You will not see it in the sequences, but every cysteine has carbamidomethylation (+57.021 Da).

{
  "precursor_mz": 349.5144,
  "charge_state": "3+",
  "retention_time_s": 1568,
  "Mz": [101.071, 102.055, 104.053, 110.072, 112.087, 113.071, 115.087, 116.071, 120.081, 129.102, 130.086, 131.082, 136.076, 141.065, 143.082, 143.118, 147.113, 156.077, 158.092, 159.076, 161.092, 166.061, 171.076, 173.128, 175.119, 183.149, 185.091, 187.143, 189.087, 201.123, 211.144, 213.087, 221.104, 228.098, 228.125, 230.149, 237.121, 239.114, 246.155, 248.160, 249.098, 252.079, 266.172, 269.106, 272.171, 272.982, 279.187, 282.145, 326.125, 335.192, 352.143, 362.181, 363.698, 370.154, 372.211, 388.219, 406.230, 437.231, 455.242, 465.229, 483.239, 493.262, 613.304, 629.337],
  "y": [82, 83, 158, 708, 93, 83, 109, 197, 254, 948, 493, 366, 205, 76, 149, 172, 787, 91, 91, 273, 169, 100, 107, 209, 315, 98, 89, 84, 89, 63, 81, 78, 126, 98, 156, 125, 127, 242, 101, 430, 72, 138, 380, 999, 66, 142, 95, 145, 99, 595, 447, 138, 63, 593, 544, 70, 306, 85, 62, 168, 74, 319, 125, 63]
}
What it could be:
* MHTLASASTK (near certain, 99%)
Chemical formula: C43H75N13O15S
Calculated monoisotopic mass: 1045.5226 Da
Error: -1.2 ppm
Intensity explained: 63%
Precursor neutral mass: 1045.521 Da
Residues whose order the peaks leave open: M1-H2
Fragment matches:
imm(M) 104.053
imm(H) 110.072
y2-NH3++ 116.071
y1-H2O 129.102
y1-NH3 130.086
internal-AS-CO 131.082
internal-AS-H2O 141.065
y1 147.113
internal-AS 159.076
internal-ST-CO 161.092
internal-ST-H2O 171.076
internal-ST 189.087
internal-HT-H2O 221.104
y2-H2O 230.149
internal-HT 239.114
y2 248.160
b2 269.106
y3 335.192
b3-H2O 352.143
b3 370.154
y4-H2O 388.219
y4 406.230
a4 455.242
b4-H2O 465.229
b4 483.239
y5 493.262

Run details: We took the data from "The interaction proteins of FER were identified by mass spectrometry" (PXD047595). Organism(s): Arabidopsis thaliana. Recorded for this sample: genotype: FER-GFP transgenic; treatment: FER-GFP pull-down. Protease for the digest: trypsin. How were the spectra acquired? On Q Exactive Plus, using HCD.